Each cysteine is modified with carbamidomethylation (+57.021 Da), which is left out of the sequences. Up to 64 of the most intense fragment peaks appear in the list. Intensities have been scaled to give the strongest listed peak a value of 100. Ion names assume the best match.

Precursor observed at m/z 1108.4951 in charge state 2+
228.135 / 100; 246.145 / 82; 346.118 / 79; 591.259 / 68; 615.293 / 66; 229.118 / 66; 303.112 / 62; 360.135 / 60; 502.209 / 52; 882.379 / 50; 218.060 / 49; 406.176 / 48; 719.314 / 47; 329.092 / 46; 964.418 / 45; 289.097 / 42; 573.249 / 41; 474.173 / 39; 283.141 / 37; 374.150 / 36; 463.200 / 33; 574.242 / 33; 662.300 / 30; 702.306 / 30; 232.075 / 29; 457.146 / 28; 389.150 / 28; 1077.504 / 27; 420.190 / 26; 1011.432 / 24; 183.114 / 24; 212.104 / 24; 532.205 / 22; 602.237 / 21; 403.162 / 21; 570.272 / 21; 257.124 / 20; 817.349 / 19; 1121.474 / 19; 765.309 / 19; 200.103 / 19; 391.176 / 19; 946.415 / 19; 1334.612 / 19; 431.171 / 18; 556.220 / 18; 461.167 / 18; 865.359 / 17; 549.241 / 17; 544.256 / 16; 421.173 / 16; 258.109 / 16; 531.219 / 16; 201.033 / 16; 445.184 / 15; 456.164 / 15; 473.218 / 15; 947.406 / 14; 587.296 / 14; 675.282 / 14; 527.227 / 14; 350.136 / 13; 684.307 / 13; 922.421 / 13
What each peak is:
246.145  y2+ +QV
406.176  y3+ +C
463.200  y4+ +G
591.259  y5+ +Q
662.300  y6+ +A
719.314  y7+ +G
882.379  y8+ +Y
1011.432  y9+ +E
303.112  b3+ +AAC
374.150  b4+ +A
502.209  b5+ +Q
615.293  b6+ +L
817.349  b8+ +SD
964.418  b9+ +F
1077.504  b10+ +L
1334.612  b12+ +QE
228.135  y2-H2O+
229.118  y2-NH3+
389.150  y3-NH3+
865.359  y8-NH3+
1121.474  y10-H2O+
684.307  b7-H2O+
946.415  b9-H2O+
947.406  b9-NH3+
587.296  a6+
200.103  AQ internal
218.060  GC internal
232.075  AC internal
257.124  GAQ internal
258.109  QE internal
289.097  CQ internal
346.118  QGC internal
350.136  SDF internal
360.135  CAQ internal
403.162  QEY-H2O internal
420.190  YGAQ internal
421.173  QEY internal
431.171  ACAQ internal
473.218  CAQL internal
Top candidate: AACAQLSDFLQEYGAQGCQV
Certainty: very strong
PTMs: only the fixed ones
Chemical formula: C93H142N26O33S2
Monoisotopic mass: 2214.9674 Da
Share of listed intensity explained: 71%
Bond coverage: 15 of 19
Observed mass: 2214.976 Da

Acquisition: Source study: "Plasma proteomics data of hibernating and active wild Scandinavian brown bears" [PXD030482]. The sample was prepared from Ursus arctos arctos. Sample conditions: material: blood plasma (EDTA); extract: 50K MWCO filter permeate. The digestion used trypsin. The instrument was Q Exactive HF, and the fragmentation method was HCD.